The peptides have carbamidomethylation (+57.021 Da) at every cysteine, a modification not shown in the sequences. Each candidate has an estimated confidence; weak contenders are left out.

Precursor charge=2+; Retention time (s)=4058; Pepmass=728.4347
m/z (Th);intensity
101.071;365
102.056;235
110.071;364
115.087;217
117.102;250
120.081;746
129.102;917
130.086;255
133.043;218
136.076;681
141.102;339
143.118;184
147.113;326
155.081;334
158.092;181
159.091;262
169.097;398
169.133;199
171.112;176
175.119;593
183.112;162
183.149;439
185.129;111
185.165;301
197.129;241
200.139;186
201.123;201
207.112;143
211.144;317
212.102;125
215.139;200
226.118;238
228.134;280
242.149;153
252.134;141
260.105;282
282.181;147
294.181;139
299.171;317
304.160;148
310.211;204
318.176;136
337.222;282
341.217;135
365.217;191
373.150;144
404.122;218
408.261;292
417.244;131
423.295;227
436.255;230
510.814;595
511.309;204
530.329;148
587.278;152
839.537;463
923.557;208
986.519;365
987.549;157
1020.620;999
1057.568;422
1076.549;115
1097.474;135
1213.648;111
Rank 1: APGPLPPVPVGVTVR (strong, 90%)
Molecular formula: C68H114N18O17
Calculated monoisotopic mass: 1454.8609 Da
Mass error: -4.2 ppm
Intensity explained: 26%
Cleavages seen: 5 of 14
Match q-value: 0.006
From protein: BSD domain-containing protein (PANT1444_LOCUS10374, A0A7S0ELI8)
Residues: 58-72
Observed mass: 1454.855 Da
Order not fixed by the main ion series: A1-P2, P4-L5, P7-V14
Peak assignments:
141.10 a2
158.09 y1-NH3
169.10 b2
175.12 y1
226.12 b3
252.13 PGP internal
294.18 PPV internal
365.22 PGPL internal
408.26 a5
436.26 b5
510.81 y10++
923.56 y9
1020.62 y10

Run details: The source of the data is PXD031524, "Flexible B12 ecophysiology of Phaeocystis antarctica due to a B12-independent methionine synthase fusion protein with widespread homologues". The sample was prepared from Phaeocystis antarctica. Digested with trypsin. Measurements were performed with Q Exactive as the instrument.